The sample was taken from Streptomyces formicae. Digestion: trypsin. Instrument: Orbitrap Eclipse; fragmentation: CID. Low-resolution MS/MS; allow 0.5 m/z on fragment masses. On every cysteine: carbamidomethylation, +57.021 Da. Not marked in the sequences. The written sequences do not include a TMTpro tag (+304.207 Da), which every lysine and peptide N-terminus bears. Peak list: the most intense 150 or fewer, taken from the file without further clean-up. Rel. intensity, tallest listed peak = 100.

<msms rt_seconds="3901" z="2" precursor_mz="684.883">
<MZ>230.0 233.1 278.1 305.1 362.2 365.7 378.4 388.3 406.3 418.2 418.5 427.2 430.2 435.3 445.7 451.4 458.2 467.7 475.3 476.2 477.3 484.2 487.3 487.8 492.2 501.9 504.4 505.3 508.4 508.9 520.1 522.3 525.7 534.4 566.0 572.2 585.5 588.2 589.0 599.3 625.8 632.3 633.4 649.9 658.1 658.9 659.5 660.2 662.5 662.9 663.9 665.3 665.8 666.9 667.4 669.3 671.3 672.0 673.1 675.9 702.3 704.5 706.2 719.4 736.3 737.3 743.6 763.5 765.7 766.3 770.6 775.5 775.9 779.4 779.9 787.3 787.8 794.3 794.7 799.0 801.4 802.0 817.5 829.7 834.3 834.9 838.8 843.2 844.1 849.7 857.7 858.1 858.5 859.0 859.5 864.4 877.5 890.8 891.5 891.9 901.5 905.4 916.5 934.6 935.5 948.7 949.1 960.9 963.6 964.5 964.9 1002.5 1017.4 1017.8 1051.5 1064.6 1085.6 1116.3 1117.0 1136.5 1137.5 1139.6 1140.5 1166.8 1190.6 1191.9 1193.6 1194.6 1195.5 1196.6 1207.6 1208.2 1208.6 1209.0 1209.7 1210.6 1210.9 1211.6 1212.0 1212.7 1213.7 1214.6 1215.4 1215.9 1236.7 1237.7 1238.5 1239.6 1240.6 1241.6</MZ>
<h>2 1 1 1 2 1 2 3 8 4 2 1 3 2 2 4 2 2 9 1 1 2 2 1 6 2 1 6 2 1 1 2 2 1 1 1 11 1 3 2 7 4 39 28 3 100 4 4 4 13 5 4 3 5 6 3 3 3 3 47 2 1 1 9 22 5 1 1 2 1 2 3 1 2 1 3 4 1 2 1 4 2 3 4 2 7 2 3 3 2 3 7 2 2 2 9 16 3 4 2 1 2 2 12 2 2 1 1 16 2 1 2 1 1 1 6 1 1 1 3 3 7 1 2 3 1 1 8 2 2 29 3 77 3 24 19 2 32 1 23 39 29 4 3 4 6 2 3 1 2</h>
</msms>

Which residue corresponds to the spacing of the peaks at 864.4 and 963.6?
The gap is 99.2, which matches valine (V), residue mass 99.1.

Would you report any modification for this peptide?
No modifications to list.

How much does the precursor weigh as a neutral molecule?
Applying (m/z − 1.00728) × 2 yields 1367.751 Da.

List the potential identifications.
{"TVQPFGPYR": "99%"}

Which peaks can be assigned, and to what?
b(1) = 406.3; y(3)-17 = 418.2; y(3) = 435.3; y(4)-17 = 475.3; y(4)-17 13C = 476.2; b(2)-18 = 487.3; y(4) = 492.2; b(2) = 505.3; b(3) = 633.4; parent-18^2+ = 675.9; y(6)-17 = 719.4; y(6) = 736.3; y(6) 13C = 737.3; y(7) = 864.4; b(5) = 877.5; b(6) = 934.6; b(6) 13C = 935.5; y(8) = 963.6; y(8) 13C = 964.5; b(8) = 1194.6; b(8) 13C = 1195.5

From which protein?
Siderophore biosynthesis non-ribosomal peptide synthetase modules, Bacillibactin synthetase component F (KY5_0303c, A0A291Q0R2), residues 1127 to 1135.

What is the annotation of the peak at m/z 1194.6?
The peak at m/z 1194.6 comes from b(8), that is, the first 8 residues (TVQPFGPY), charge 1+.

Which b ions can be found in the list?
b1, b2, b3, b5, b6 and b8.